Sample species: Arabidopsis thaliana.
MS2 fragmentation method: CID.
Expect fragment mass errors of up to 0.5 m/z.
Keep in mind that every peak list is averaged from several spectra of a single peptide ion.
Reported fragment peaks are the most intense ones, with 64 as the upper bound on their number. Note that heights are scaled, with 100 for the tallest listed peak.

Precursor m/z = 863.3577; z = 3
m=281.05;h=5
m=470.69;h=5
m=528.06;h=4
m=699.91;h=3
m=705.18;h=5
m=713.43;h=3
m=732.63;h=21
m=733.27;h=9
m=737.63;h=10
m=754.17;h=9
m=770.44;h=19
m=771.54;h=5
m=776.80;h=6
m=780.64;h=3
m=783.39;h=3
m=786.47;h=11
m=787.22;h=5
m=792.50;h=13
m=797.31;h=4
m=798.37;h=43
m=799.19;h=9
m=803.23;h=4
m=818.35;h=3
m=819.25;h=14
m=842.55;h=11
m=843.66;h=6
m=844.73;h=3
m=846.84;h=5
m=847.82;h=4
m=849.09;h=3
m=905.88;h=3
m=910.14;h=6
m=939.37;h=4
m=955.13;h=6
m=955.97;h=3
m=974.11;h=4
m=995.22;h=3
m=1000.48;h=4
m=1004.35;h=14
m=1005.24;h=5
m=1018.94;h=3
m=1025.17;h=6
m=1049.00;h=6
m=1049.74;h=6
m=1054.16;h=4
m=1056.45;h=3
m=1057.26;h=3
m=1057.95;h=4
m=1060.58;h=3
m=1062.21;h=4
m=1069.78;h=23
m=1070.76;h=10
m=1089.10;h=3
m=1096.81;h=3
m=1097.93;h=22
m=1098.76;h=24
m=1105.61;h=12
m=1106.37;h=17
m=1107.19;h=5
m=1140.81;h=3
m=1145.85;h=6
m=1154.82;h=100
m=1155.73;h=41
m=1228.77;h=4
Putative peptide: [+28.0313]-K[+42.0106]K[+28.0313]VEEVKDES[+79.9663]S[+79.9663]DDAGMMGLFD (low); K[+28.0313]K[+28.0313]VEEVK[+42.0106]DES[+79.9663]S[+79.9663]DDAGMMGLFD (low)
Marked peaks for the first candidate:
m/z 281.05: y2
m/z 732.63: b18³⁺
m/z 737.63: b19-H3PO4³⁺
m/z 770.44: y7
m/z 771.54: y7+i
m/z 786.47: b20-H3PO4³⁺
m/z 819.25: b20³⁺
m/z 955.13: b16-H3PO4²⁺
m/z 1004.35: b16²⁺
m/z 1018.94: y18-H3PO4²⁺
m/z 1049.00: b18-H3PO4²⁺
m/z 1069.78: b17²⁺
m/z 1097.93: b18²⁺
m/z 1105.61: b19-H3PO4²⁺
m/z 1154.82: b19²⁺